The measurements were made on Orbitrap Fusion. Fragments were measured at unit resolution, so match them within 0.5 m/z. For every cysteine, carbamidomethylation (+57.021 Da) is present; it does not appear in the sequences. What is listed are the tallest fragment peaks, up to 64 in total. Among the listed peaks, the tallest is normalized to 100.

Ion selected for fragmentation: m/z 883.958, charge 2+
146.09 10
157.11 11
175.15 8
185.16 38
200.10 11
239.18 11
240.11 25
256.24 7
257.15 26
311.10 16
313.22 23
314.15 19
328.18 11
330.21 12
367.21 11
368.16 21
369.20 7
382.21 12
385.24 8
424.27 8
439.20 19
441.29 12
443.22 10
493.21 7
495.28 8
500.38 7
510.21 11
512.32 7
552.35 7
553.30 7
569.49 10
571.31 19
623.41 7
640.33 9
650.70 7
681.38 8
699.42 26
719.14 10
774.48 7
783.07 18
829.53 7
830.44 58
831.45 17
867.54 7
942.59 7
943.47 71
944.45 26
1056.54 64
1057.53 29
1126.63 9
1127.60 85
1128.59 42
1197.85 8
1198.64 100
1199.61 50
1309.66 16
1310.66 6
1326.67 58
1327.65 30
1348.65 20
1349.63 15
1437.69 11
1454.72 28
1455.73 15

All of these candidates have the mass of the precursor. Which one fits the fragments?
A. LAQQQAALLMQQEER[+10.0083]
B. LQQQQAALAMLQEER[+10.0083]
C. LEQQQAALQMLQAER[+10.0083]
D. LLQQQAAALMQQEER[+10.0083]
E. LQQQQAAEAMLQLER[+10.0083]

A, that is, LAQQQAALLMQQEER[+10.0083]. b and y ions matched in the spectrum: 16 for A, 6 for B, 5 for C, 7 for D and 5 for E.

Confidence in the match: confident, 99%
Explained peaks:
1198.64 y10
1127.60 y9
943.47 y7
1056.54 y8
830.44 y6
1326.67 y11
1199.61 y10+i
1128.59 y9+i
185.16 y1 or b2
1327.65 y11+i
1057.53 y8+i
1454.72 y12
944.45 y7+i
699.42 y5
313.22 b3
314.15 y2
571.31 y4
783.07 y13-H2O(2+)
831.45 y6+i
1309.66 y11-NH3
1455.73 y12+i
441.29 b4
157.11 a2
1437.69 y12-NH3
569.49 b5
443.22 y3
640.33 b6
681.38 y5-H2O
424.27 b4-NH3
553.30 y4-H2O
623.41 b6-NH3
552.35 b5-NH3
1310.66 y11-NH3+i